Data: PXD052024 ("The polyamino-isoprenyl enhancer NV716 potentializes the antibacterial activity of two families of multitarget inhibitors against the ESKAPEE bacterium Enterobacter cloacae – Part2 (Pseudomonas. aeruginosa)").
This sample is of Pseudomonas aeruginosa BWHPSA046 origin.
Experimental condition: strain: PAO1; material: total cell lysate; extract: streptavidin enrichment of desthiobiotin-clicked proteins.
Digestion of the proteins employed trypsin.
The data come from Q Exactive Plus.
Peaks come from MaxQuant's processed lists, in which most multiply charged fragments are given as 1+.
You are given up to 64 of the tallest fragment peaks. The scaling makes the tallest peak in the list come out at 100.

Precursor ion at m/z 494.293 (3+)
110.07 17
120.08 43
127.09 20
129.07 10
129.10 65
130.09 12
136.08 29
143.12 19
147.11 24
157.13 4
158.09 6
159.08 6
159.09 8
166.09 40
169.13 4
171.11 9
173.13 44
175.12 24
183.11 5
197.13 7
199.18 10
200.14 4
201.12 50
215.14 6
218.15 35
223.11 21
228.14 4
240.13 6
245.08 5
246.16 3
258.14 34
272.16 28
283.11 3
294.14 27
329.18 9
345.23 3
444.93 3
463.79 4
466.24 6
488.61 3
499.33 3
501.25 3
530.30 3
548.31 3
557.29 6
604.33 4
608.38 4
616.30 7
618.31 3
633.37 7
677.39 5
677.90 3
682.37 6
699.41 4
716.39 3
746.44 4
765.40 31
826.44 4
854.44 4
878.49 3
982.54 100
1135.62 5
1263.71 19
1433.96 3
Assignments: 147.11 is y1; 218.15 is y2; 699.41 is y6; 982.54 is y8; 548.31 is y9^2; 633.37 is y11^2; 499.33 is b5; 1263.71 is b11; 129.10 is y1-H2O; 130.09 is y1-NH3; 200.14 is y2-H2O; 201.12 is y2-NH3; 240.13 is internal-SGL-H2O; 258.14 is internal-SGL; 765.40 is internal-PWLRPD; 159.09 is imm. W
Leading candidate: KSGLLPWLRPDAK
Match probability: 99%
Mods: none | Formula: C69H113N19O17 | Matched intensity: 45% | Bonds covered: 6 of 12 | Organism: Pseudomonas aeruginosa | Observed mass: 1479.857 Da | Order not shown by the fragments: K1-S2, G3-L4, P6-W7, L8-D11